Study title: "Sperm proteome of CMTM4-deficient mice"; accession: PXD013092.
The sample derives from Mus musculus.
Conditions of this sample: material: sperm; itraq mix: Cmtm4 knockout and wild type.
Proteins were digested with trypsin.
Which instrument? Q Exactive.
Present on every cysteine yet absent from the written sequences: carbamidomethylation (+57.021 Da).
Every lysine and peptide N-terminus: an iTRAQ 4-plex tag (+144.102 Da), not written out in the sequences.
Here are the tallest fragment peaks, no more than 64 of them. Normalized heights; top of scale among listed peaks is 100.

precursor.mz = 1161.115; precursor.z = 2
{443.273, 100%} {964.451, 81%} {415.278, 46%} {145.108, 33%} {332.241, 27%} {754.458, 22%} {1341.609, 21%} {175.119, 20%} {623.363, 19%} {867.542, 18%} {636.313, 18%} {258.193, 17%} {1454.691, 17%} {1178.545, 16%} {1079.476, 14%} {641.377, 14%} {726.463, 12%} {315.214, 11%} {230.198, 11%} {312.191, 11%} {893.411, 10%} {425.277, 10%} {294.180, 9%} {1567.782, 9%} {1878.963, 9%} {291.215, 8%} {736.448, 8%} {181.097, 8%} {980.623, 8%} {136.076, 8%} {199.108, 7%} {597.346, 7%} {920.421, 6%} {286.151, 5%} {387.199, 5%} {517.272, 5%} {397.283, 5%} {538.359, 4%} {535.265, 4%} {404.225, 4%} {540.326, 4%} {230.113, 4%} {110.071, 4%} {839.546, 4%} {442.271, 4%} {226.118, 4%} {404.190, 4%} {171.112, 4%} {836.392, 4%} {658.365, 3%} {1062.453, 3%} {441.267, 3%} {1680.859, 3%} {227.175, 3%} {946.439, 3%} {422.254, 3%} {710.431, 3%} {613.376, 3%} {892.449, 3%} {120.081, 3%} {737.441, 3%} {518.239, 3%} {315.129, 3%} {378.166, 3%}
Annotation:
mz,ion
175.119,y1
404.225,y3
535.265,y4
636.313,y5
836.392,y7
893.411,y8
964.451,y9
1079.476,y10
1178.545,y11
1341.609,y12
1454.691,y13
1567.782,y14
1680.859,y15
1878.963,y17
258.193,b1
315.214,b2
443.273,b3
540.326,b4
641.377,b5
754.458,b6
867.542,b7
980.623,b8
286.151,y2-NH3
387.199,y3-NH3
518.239,y4-NH3
946.439,y9-H2O
1062.453,y10-NH3
623.363,b5-H2O
736.448,b6-H2O
230.198,a1
415.278,a3
613.376,a5
726.463,a6
839.546,a7
171.112,int. PT-CO
181.097,int. PT-H2O
199.108,int. PT
226.118,int. QP
227.175,int. LL
230.113,int. TQ
294.180,int. PTL-H2O
312.191,int. PTL
315.129,int. DAGA
378.166,int. YVD
425.277,int. PTLL
538.359,int. PTLLL
136.076,Imm-Y
145.108,whole tag
Call: IGQPTLLLYVDAGAETMTQR (prob. 0.99)
Modifications: only the fixed ones
Formula: C99[13C]3H169N26[15N]O32S
Calculated mass: 2320.2219 Da
Explained intensity: 88%
Taxon: Mus musculus
Measured neutral mass: 2320.215 Da
Order taken from the database: A14-E15, T18-Q19